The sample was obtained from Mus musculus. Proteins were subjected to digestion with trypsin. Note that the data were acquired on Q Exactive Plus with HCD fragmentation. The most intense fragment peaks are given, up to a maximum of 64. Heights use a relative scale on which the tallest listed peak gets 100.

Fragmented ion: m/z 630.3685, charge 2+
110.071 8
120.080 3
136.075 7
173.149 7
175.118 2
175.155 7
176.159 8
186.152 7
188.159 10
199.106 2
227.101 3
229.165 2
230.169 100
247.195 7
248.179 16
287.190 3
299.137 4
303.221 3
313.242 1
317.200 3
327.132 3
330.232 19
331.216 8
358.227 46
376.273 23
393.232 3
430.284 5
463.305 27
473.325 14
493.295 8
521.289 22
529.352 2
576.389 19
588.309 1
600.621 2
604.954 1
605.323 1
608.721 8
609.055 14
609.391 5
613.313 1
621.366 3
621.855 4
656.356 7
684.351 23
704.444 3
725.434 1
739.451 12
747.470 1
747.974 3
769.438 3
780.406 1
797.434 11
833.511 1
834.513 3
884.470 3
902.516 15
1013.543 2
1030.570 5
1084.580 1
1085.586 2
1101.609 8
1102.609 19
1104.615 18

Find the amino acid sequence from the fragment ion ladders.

The precursor at m/z 630.3685 with charge 2+ has a neutral mass of 1258.722 Da.

y series, read from the C-terminus, starting from water plus a proton (19.018):
y1 376.273: +357.255 = K(+229.16)
y2 463.305: +87.032 = S
y3 576.389: +113.084 = L/I
y(n) 704.444: +128.055 = a gap, perhaps Q, or A + G
From the last y ion to the whole peptide (MH+): 555.29 = tentatively Y + Y, after taking off the terminal +229.16

From a start of one proton (1.007), the b ions read from the N-terminal end:
b1 393.232: +392.225 = Y with the terminal +229.16
b3 613.313: +220.081 = a gap, perhaps G + Y
b4 684.351: +71.038 = A
b5 797.434: +113.083 = L/I
b6 884.470: +87.036 = S
MH+ less water exceeds the last b ion by 357.25, corresponding to K(+229.16)

Joining the ladders at b 393.232 and y 704.444: 163.06 = Y
Joining the ladders at b 613.313 and y 704.444: 57.02 = G

With a calculated mass of 1258.733 Da, [TMT6plex]-YYGAISK[TMT6plex] is the matched peptide. These steps cannot tell L from I.

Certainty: firm
Labelled peaks: y1 +K[TMT6plex] at 376.273, y2 +S at 463.305, y3 +I at 576.389, y5 +GA at 704.444, b1 +[TMT6plex]-Y at 393.232, b3 +YG at 613.313, b4 +A at 684.351, b5 +I at 797.434, b6 +S at 884.470, a4 at 656.356, a5 at 769.438, prec-18^2+ at 621.366, prec-17^2+ at 621.855, immonium Y at 136.075, intact tag at 230.169